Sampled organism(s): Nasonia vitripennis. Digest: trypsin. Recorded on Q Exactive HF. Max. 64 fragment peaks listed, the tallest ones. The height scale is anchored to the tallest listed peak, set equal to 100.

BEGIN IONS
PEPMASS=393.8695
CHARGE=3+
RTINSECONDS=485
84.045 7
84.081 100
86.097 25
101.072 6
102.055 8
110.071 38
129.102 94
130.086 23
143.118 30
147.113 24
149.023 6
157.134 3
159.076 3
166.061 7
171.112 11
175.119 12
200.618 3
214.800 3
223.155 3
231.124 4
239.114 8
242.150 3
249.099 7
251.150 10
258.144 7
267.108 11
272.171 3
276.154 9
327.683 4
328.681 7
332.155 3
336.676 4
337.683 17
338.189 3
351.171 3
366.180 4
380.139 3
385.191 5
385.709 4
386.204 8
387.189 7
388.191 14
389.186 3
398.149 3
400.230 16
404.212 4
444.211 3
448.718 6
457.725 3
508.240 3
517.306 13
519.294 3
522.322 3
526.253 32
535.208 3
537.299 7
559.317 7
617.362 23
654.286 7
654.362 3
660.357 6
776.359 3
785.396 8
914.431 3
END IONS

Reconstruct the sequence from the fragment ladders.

In neutral form, the 3+ precursor at m/z 393.8695 has a mass of 1178.587 Da.

Take water plus a proton (19.018) as the start and read the y series from the C-terminus:
y1 147.113: +128.095 = K
y2 276.154: +129.041 = E
y3 404.212: +128.058 = Q
y4 517.306: +113.094 = L/I
y5 654.362: +137.056 = H
y6 785.396: +131.034 = M
y7 914.431: +129.035 = E
How far from the last y ion to MH+? 265.16 = a gap that may be H + K (this step gives no order)

Result: (265.16 Da)EMHLQEK, incomplete where a mass is shown. L stands for leucine or isoleucine, which have the same mass.

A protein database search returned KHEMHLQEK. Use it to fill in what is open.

KH weighs 265.154, for the gap of 265.16.
Total: 1178.587 Da calculated, 1178.587 Da from the precursor.

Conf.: 99%
Annotated peaks: 84.045 (imm E-H2O), 84.081 (imm K-NH3), 86.097 (imm L/I), 101.072 (imm Q), 102.055 (imm E), 110.071 (imm H), 129.102 (y1-H2O), 130.086 (y1-NH3), 147.113 (y1), 258.144 (y2-H2O), 276.154 (y2), 327.683 (y5(2+)), 332.155 (b5(2+)), 351.171 (y8(3+)), 380.139 (int. HEM-H2O), 386.204 (y3-H2O), 387.189 (y3-NH3), 388.191 (p-NH3(3+)), 398.149 (int. HEM), 404.212 (y3), 444.211 (b7-NH3(2+)), 448.718 (y7-H2O(2+)), 457.725 (y7(2+)), 508.240 (b4-H2O), 517.306 (y4), 526.253 (b4), 535.208 (int. HEMH), 654.362 (y5), 785.396 (y6), 914.431 (y7)